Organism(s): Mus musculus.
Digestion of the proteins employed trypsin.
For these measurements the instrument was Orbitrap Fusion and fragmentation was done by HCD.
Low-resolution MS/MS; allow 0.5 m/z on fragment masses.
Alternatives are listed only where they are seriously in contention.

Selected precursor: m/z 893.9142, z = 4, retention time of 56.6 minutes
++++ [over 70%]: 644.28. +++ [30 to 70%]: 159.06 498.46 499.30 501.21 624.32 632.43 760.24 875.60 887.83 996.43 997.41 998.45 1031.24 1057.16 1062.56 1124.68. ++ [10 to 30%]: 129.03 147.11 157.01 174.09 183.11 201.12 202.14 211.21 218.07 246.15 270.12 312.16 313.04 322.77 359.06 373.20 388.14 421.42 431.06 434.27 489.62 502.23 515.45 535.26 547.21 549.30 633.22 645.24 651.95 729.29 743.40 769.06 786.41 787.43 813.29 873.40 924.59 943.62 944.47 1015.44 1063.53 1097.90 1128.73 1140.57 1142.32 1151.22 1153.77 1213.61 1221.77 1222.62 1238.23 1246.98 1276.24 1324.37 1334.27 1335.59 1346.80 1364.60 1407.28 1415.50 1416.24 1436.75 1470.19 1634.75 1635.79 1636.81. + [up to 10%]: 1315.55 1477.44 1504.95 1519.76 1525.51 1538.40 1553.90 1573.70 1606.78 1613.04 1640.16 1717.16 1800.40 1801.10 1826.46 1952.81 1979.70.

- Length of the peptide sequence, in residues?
  Its length is 31 residues.

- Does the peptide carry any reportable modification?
  Nope.

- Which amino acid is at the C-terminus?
  It is lysine (K).

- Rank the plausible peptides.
  NSWNQIHFSNSQQDLVTHTNESFDVPSSPEK (0.99)

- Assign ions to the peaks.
  644.28,y6
1062.56,y28 3+
1124.68,y29 3+
887.83,y16 2+
159.06,immonium W
202.14,b2
1153.77,y30 3+
787.43,y14 2+
373.20,y3
129.03,y1-H2O
786.41,b13 2+
645.24,y6 isotope
147.11,y1
743.40,y7 or b6
322.77,y6 2+
1436.75,y13
174.09,a2
388.14,b3
547.21,y5
1335.59,y12
1315.55,b11
1573.70,y14
1504.95,b26-H2O 2+
1553.90,b13-H2O
1640.16,b29-H2O 2+

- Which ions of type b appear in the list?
  b2, b3, b11 and b13.